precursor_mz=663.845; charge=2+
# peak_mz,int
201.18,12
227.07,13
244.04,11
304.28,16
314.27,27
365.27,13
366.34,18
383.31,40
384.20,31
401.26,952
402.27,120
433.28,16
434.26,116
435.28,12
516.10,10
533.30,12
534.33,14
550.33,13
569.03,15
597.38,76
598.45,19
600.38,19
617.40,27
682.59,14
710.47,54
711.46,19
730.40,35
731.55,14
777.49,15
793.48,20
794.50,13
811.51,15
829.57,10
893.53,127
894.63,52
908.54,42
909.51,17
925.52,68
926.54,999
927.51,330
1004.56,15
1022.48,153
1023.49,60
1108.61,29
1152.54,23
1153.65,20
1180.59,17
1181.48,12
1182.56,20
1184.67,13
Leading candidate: [iTRAQ8plex]-EYITDPER (secure, 99%)
PTMs: an iTRAQ 8-plex tag on the N-terminus
Formula: C51[13C]7H91N14[15N]O20
Bonds covered: 6 of 7
Measured neutral mass: 1325.675 Da
Annotation: y3-H2O 383.31, y3 401.26, y3 isotope 402.27, b1 434.26, b1 isotope 435.28, b2 597.38, b2 isotope 598.45, y5 617.40, b3 710.47, b3 isotope 711.46, y6 730.40, y6 isotope 731.55, b4-H2O 793.48, b4-H2O isotope 794.50, b4 811.51, y7 893.53, y7 isotope 894.63, b5-H2O 908.54, b5-H2O isotope 909.51, b5 926.54, b5 isotope 927.51, b7 1152.54, b7 isotope 1153.65

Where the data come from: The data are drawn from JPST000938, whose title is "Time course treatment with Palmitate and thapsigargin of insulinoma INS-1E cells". Source organism: Rattus rattus. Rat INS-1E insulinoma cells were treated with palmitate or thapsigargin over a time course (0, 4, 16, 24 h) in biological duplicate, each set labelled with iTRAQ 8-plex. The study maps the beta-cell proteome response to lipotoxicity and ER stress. Conditions of this sample: material: INS-1E insulinoma cells; strain: INS-1E. Proteins were subjected to digestion with trypsin. Spectra were recorded on LTQ Orbitrap Velos using CID fragmentation. The fragment scans are low resolution (about ±0.5 m/z).